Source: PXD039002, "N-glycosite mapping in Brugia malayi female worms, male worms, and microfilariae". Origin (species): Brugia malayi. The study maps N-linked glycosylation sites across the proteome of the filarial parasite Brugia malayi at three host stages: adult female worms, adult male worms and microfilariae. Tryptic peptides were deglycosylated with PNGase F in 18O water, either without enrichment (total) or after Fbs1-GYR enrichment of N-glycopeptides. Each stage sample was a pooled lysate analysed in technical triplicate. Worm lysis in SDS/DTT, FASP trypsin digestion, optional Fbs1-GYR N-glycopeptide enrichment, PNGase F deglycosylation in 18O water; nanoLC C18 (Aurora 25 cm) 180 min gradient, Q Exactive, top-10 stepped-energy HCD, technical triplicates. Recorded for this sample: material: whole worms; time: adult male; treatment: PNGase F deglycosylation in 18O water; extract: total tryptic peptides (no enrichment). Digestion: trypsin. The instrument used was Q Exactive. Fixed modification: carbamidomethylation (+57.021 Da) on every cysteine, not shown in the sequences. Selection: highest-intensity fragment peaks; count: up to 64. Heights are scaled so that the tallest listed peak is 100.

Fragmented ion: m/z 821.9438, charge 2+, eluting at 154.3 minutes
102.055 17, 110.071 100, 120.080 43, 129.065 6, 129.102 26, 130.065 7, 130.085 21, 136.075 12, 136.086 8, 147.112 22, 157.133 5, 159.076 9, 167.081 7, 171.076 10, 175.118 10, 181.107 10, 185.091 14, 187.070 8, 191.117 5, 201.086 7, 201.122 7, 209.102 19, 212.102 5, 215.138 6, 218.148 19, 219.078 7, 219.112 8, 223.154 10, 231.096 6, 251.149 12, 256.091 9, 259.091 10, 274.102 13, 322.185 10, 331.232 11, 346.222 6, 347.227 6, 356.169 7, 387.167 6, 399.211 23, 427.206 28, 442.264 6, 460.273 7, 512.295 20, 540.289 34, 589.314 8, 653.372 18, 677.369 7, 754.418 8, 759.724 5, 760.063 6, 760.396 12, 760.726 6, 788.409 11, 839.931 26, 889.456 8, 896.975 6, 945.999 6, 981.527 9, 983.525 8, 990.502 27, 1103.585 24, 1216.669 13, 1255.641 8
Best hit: AFAHLITTGAAEELAK 99%
Mods: none | Elemental formula: C74H119N19O23 | Precursor mass error: +0.3 ppm | Matched intensity: 75% | Backbone bonds with an ion: 13 of 15 | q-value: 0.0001 | Measured neutral mass: 1641.873 Da | Stretches of unproven order: A1-F2, G9-A10
What each peak is:
E immonium	102.055
H immonium	110.071
F immonium	120.080
int. GA	129.065
y1-18	129.102
y1-17	130.085
y1	147.112
int. TG	159.076
int. AH-28	181.107
a2	191.117
int. AE	201.086
y2-17	201.122
int. AH	209.102
int. IT	215.138
y2	218.148
b2	219.112
int. HL-28	223.154
int. EE-28	231.096
int. HL	251.149
int. EE	259.091
int. AHL	322.185
y3	331.232
int. FAH	356.169
a4	399.211
b4	427.206
y4-18	442.264
y4	460.273
a5	512.295
b5	540.289
y5	589.314
b6	653.372
y13(2+)	677.369
b7	754.418
y8	788.409
y9	889.456
b10	983.525
y10	990.502
y11	1103.585
y12	1216.669